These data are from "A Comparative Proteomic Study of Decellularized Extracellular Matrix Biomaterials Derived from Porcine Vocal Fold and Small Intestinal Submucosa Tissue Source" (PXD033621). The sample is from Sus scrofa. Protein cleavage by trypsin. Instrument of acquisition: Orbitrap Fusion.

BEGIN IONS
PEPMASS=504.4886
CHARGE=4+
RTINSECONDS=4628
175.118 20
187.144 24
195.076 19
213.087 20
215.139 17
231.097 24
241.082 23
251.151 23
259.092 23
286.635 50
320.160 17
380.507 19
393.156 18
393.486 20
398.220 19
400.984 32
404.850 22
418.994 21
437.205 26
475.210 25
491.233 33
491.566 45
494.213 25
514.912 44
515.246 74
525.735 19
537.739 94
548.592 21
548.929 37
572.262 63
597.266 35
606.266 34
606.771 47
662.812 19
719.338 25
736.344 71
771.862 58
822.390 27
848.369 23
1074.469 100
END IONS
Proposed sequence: EELTAFLHPEEFPHM(+31.99)R
P(correct): 85%
Runners-up: none found
Elemental formula: C90H131N23O28S
Calculated monoisotopic mass: 2013.9255 Da
Error: -0.1 ppm
Bonds covered: 12 of 15
Observed mass: 2013.925 Da
Order not fixed by the main ion series: P9-E10, H14-M15
Peak identities: 175.118 y1 | 187.144 internal LT-CO | 215.139 internal LT | 231.097 a2 | 241.082 b2-H2O | 251.151 internal LH | 259.092 b2 | 286.635 y4++ | 320.160 internal TAF | 398.220 internal FLH | 475.210 y3 | 491.233 y11+++ | 491.566 y11+++ 13C | 514.912 y12+++ | 515.246 y12+++ 13C | 537.739 y8++ | 548.592 y13+++ | 548.929 y13+++ 13C | 572.262 y4 | 597.266 y9-H2O++ | 606.266 y9++ | 606.771 y9++ 13C | 662.812 y10++ | 719.338 y5 | 736.344 y11++ | 771.862 y12++ | 822.390 y13++ | 848.369 y6 | 1074.469 y8